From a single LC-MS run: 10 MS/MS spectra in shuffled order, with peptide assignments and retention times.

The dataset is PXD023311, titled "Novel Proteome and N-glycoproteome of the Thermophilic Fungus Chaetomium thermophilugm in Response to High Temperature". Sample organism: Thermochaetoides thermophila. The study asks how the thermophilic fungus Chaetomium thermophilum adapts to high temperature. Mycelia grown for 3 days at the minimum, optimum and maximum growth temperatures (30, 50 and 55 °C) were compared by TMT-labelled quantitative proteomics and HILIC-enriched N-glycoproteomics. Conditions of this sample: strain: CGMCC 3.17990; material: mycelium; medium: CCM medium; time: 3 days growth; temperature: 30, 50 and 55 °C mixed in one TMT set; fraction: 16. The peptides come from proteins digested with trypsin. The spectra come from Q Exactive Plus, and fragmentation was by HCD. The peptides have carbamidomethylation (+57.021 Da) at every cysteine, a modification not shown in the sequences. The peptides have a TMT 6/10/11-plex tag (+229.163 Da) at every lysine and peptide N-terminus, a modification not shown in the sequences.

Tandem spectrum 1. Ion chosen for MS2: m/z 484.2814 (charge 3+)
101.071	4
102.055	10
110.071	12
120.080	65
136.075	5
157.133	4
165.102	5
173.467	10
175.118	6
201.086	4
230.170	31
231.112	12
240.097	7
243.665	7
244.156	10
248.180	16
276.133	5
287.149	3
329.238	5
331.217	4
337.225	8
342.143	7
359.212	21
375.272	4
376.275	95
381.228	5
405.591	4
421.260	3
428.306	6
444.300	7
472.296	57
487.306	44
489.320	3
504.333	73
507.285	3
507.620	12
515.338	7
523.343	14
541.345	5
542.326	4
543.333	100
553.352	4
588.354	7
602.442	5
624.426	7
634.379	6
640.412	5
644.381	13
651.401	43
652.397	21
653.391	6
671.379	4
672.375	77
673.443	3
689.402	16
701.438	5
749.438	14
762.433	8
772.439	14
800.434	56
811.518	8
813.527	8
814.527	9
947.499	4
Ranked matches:
#1 ELAEQFQK, firm
Assignments:
ion	m/z
y1	376.275
y2	504.333
y3	651.401
b1	359.212
b2	472.296
b3	543.333
b4	672.375
b5	800.434
b6	947.499
y2-NH3	487.306
y2-NH3^2	244.156
y3-NH3	634.379
y4-NH3	762.433
a1	331.217
a2	444.300
a3	515.338
a4	644.381
a5	772.439
int. AE	201.086
int. QF	276.133
Q immonium	101.071
E immonium	102.055
F immonium	120.080
intact tag	230.170
RT: 20.1 min

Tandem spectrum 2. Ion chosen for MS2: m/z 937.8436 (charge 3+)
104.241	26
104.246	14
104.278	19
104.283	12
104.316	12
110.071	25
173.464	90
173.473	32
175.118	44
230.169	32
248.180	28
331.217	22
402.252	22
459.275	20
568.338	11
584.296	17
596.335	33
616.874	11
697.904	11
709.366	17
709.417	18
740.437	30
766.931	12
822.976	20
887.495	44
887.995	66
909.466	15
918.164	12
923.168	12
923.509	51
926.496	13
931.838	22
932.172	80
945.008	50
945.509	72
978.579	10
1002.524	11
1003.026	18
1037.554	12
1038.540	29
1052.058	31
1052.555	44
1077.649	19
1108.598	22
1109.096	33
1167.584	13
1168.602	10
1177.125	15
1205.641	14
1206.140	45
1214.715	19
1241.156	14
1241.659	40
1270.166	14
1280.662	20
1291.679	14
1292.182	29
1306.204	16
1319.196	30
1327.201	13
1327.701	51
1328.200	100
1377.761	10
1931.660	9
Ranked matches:
#1 TAGHIVDDEIHYHVVRPLQAGVR, firm
Assignments:
ion	m/z
y1	175.118
y7	740.437
y12^2	697.904
y14^2	822.976
y15^2	887.495
y16^2	945.008
y17^2	1002.524
y18^2	1052.058
y19^2	1108.598
y20^2	1177.125
b1	331.217
b2	402.252
b3	459.275
b4	596.335
b5	709.417
b7	923.509
b8	1038.540
b9	1167.584
b9^2	584.296
b10	1280.662
b11^2	709.366
b19^2	1205.641
b20^2	1241.156
b22^2	1319.196
y9-NH3	978.579
y10-NH3	1077.649
y11-NH3	1214.715
y12-NH3	1377.761
y20-NH3^2	1168.602
a4	568.338
parent-H2O^3	931.838
parent-NH3^3	932.172
H immonium	110.071
intact tag	230.169
y15^2 M+1	887.995
y16^2 M+1	945.509
y17^2 M+1	1003.026
y18^2 M+1	1052.555
y19^2 M+1	1109.096
b20^2 M+1	1241.659
RT: 17.4 min

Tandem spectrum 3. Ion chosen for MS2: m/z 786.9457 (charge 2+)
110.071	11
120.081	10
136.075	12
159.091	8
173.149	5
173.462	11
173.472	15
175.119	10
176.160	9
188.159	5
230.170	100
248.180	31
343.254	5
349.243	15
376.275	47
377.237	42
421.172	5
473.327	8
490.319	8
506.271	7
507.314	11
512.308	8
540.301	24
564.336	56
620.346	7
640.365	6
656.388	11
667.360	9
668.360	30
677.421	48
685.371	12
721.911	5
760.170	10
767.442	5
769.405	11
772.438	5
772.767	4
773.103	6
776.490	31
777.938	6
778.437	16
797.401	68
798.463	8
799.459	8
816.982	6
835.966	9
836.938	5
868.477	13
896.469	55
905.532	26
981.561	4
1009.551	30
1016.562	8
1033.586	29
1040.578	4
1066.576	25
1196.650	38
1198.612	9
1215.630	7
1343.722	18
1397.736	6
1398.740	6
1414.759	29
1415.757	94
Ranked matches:
#1 FYQEVLGMK, firm
Assignments:
ion	m/z
y1	376.275
y2	507.314
y3	564.336
y4	677.421
y5	776.490
y6	905.532
y7	1033.586
y8	1196.650
b1	377.237
b2	540.301
b3	668.360
b4	797.401
b5	896.469
b6	1009.551
b7	1066.576
y7-NH3	1016.562
a1	349.243
a2	512.308
a3	640.365
a4	769.405
a5	868.477
a6	981.561
parent-H2O^2	777.938
parent-NH3^2	778.437
int. YQE	421.172
F immonium	120.081
Y immonium	136.075
intact tag	230.170
RT: 30.5 min

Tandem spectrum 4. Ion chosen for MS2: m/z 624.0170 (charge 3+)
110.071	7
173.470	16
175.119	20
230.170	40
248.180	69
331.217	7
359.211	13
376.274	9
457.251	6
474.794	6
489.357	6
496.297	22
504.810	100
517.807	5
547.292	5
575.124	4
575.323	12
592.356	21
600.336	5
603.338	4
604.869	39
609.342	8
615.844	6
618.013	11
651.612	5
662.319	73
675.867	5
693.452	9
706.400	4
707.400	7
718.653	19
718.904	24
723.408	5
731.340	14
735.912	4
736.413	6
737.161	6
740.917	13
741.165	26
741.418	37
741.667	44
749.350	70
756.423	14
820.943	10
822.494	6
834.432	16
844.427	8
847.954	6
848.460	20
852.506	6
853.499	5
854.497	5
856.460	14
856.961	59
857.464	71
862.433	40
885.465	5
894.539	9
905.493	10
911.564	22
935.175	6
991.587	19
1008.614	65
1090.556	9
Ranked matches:
#1 ETSDSIPPKGPQR, firm
Assignments:
ion	m/z
y1	175.119
y4	457.251
y6	911.564
y7	1008.614
y7^2	504.810
y9^2	604.869
y12^2	756.423
b1	359.211
b3	547.292
b4	662.319
b5	749.350
b6	862.433
b9^2	707.400
b10^2	735.912
y6-NH3	894.539
y7-NH3	991.587
y7-NH3^2	496.297
b5-H2O	731.340
b6-H2O	844.427
a1	331.217
parent-H2O^3	618.013
intact tag	230.170
b10^2 M+1	736.413
RT: 10.3 min

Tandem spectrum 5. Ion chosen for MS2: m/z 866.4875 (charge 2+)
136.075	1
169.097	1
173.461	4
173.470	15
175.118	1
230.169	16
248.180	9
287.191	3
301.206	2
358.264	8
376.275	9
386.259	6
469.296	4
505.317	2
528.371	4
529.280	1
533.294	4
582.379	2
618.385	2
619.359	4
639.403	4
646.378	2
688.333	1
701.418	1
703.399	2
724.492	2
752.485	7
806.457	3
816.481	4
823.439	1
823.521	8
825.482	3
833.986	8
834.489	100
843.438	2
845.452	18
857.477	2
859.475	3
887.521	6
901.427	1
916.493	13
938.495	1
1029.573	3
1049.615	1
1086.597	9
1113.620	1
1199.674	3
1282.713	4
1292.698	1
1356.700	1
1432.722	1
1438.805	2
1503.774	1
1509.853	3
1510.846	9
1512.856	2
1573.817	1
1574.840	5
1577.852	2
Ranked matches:
#1 GVM(ox)IGIAPENEK, firm
Assignments:
ion	m/z
y1	376.275
y2	505.317
y3	619.359
y5	845.452
y6	916.493
y7	1029.573
y8	1086.597
y9	1199.674
b1	287.191
b2	386.259
b3	533.294
b4	646.378
b5	703.399
b6	816.481
b7	887.521
b9	1113.620
b11	1356.700
y10-CH4SO	1282.713
b3-CH4SO	469.296
b4-CH4SO	582.379
b5-CH4SO	639.403
b6-CH4SO	752.485
b7-CH4SO	823.521
b9-CH4SO	1049.615
b11-CH4SO	1292.698
a2	358.264
a4	618.385
parent-CH4SO^2	834.489
parent-H2O^2	857.477
intact tag	230.169
RT: 20.2 min

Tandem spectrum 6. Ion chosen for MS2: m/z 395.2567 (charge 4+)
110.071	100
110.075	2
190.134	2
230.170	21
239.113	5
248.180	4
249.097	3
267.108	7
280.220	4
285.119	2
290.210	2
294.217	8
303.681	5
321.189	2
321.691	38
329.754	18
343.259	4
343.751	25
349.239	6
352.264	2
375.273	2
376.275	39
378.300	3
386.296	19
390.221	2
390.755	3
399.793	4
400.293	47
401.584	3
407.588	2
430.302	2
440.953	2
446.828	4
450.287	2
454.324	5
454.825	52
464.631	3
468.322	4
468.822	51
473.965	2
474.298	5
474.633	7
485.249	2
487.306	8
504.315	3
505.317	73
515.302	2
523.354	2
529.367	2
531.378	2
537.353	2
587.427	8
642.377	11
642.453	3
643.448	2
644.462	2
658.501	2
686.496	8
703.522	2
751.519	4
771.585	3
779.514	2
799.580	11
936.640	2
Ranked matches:
#1 KVLHHEK, firm
Assignments:
ion	m/z
y1	376.275
y2	505.317
y3	642.377
y3^2	321.691
y4^2	390.221
b1	587.427
b1^2	294.217
b2	686.496
b2^2	343.751
b3	799.580
b3^2	400.293
b4	936.640
b4^2	468.822
b5^2	537.353
b6^3	401.584
y2-H2O	487.306
a2	658.501
a3	771.585
parent-H2O^4	390.755
int. HE-CO	239.113
int. HE-H2O	249.097
int. HE	267.108
H immonium	110.071
intact tag	230.170
RT: 6.5 min

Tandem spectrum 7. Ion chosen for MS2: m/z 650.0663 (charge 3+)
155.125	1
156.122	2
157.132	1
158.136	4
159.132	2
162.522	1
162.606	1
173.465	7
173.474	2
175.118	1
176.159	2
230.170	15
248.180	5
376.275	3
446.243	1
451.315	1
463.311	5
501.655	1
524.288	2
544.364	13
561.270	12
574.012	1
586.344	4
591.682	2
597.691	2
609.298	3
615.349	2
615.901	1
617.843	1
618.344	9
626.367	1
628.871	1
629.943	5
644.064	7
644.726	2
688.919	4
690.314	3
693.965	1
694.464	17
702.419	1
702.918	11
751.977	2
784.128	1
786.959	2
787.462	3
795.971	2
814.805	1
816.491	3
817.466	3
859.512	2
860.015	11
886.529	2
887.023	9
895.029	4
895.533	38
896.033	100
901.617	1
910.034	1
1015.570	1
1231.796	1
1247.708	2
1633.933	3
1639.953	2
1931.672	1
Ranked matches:
#1 SEDEKKPAK, firm
Assignments:
ion	m/z
y1	376.275
y3	544.364
y4	901.617
y4^2	451.315
y5^2	629.943
y6^2	694.464
y6^3	463.311
y7^2	751.977
y7^3	501.655
y8^2	816.491
b2	446.243
b3	561.270
b4	690.314
b5^2	524.288
b6^2	702.918
b8^2	786.959
parent-H2O^3	644.064
intact tag	230.170
b8^2 M+1	787.462
RT: 8.9 min

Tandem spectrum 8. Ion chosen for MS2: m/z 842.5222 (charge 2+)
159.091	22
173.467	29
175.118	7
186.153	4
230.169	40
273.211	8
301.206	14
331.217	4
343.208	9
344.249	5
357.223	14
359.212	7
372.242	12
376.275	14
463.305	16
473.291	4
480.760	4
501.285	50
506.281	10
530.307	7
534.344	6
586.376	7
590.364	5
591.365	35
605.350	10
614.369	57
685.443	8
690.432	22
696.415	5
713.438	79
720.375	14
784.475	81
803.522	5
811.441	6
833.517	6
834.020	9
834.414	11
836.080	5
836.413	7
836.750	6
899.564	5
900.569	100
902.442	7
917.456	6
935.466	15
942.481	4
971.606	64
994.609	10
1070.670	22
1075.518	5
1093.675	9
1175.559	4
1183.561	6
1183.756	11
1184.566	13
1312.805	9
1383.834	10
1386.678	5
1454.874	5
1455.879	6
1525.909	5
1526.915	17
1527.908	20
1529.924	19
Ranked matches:
#1 AAELVAPIVGASK, firm
Assignments:
ion	m/z
y1	376.275
y2	463.305
y3	534.344
y4	591.365
y5	690.432
y6	803.522
y7	900.569
y8	971.606
y9	1070.670
y10	1183.756
y11	1312.805
y12	1383.834
b1	301.206
b2	372.242
b3	501.285
b4	614.369
b5	713.438
b6	784.475
b8	994.609
b9	1093.675
a1	273.211
a2	344.249
a3	473.291
a4	586.376
a5	685.443
parent-H2O^2	833.517
intact tag	230.169
parent-H2O^2 M+1	834.020
RT: 26.1 min

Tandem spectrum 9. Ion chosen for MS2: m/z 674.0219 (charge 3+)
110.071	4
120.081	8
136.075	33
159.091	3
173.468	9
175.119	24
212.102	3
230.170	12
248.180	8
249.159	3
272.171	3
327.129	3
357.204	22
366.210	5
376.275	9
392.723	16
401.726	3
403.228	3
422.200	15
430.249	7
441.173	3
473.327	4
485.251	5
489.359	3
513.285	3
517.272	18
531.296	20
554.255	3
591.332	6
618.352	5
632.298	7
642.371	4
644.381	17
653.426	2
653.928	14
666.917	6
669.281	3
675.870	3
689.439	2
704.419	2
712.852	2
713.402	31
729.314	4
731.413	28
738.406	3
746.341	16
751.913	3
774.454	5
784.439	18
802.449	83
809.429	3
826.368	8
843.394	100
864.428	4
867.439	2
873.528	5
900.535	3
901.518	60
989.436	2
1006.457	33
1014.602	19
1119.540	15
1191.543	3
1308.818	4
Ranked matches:
#1 AETISAVLYPNDNLDR, firm
Assignments:
ion	m/z
y1	175.119
y3	403.228
y4	517.272
y5	632.298
y6	746.341
y7	843.394
y7^2	422.200
y8	1006.457
y9	1119.540
b2	430.249
b3	531.296
b4	644.381
b5	731.413
b6	802.449
b7	901.518
b8	1014.602
y6-NH3	729.314
y7-NH3	826.368
y8-NH3	989.436
b3-H2O	513.285
b5-H2O	713.402
b6-H2O	784.439
a6	774.454
a7	873.528
int. PN	212.102
int. PND	327.129
int. PNDN	441.173
int. PNDNL	554.255
int. PNDNLD	669.281
Y immonium	136.075
intact tag	230.170
RT: 26.6 min

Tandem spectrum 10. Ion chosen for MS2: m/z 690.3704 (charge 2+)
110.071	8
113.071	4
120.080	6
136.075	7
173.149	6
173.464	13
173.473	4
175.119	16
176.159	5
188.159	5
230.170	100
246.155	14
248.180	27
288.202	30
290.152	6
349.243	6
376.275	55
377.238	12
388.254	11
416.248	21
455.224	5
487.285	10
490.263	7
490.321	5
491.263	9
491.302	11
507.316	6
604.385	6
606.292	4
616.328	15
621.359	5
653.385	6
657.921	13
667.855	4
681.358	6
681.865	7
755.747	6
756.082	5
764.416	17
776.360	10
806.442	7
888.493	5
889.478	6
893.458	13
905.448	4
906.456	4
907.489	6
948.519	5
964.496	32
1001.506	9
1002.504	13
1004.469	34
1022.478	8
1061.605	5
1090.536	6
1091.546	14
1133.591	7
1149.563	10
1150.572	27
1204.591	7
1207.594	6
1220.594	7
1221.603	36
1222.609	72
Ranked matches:
#1 WAECLDK, firm
Assignments:
ion	m/z
y1	376.275
y2	491.302
y3	604.385
y4	764.416
y5	893.458
y6	964.496
b1	416.248
b2	487.285
b3	616.328
b4	776.360
b6	1004.469
a1	388.254
parent-NH3^2	681.865
intact tag	230.170
RT: 22.5 min